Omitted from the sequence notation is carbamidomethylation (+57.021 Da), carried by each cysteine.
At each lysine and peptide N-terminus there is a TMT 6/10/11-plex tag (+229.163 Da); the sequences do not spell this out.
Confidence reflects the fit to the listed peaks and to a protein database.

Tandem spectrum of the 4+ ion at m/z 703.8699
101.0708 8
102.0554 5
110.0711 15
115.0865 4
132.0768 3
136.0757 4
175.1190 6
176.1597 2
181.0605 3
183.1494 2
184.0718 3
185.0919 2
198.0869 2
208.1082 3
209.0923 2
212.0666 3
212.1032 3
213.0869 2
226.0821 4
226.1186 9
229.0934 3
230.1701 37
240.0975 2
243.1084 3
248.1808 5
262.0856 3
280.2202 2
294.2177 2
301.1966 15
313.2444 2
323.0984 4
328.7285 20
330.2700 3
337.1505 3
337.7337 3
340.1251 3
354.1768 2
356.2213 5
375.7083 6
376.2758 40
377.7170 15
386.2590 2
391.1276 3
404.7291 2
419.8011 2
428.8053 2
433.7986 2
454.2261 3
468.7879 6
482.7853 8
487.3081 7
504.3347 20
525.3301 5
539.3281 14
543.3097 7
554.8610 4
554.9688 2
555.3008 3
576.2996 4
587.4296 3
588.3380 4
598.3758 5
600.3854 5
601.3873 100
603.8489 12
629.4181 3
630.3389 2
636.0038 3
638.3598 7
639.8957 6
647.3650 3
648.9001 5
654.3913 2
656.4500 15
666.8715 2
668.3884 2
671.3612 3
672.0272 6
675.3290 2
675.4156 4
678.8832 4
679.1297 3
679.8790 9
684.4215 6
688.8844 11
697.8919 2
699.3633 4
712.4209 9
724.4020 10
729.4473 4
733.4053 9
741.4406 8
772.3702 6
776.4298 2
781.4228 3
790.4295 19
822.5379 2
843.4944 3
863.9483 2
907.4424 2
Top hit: KS(ph)PLIESTANM(ox)ENNQPQK
Estimated probability: 99%
PTMs: phosphorylation on S2 and oxidation on M11; Molecular formula: C108[13C]12H202N28[15N]3O41PS; Explained intensity: 69%; Protein: Protein phosphatase 1 regulatory subunit 12A (Ppp1r12a, Q10728); Organism: Rattus norvegicus
Annotation:
101.0708: immonium Q
102.0554: immonium E
226.1186: int QP
229.0934: int NN
230.1701: cleaved tag
243.1084: int NQ
262.0856: int NM(ox)
294.2177: b1++
301.1966: y3++
328.7285: b2-H3PO4++
354.1768: int QPQ
356.2213: int LIE
376.2758: y1
377.7170: b2++
391.1276: int NM(ox)E
433.7986: b4-H3PO4++
482.7853: b4++
487.3081: y2-NH3
504.3347: y2
539.3281: b5++
554.8610: b6-H3PO4++
587.4296: b1
598.3758: b7-H3PO4++
601.3873: y3
603.8489: b6++
638.3598: b7-H2O++
647.3650: b7++
648.9001: b8-H3PO4++
656.4500: b2-H3PO4
684.4215: b9-H3PO4++
688.8844: b8-H2O++
697.8919: b8++
699.3633: p-H2O++++
712.4209: y4-NH3
724.4020: b9-H2O++
729.4473: y4
733.4053: b9++
741.4406: b10-H3PO4++
781.4228: b10-H2O++
790.4295: b10++
843.4944: y5
863.9483: b11++

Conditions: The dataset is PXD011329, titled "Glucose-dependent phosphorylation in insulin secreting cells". Organism(s): Rattus norvegicus. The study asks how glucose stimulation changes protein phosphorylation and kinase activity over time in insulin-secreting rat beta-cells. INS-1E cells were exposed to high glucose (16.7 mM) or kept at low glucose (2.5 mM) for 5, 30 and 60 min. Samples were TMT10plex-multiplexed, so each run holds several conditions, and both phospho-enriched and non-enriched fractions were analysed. Sample details: strain: INS-1E; material: cell lysate; medium: Krebs-Ringer bicarbonate HEPES buffer; extract: TiO2 phosphopeptide-enriched; multiplexed conditions: high glucose 16.7 mM and low glucose 2.5 mM at 5, 30 and 60 min. The sample was digested using trypsin. Measured on LTQ Orbitrap Elite.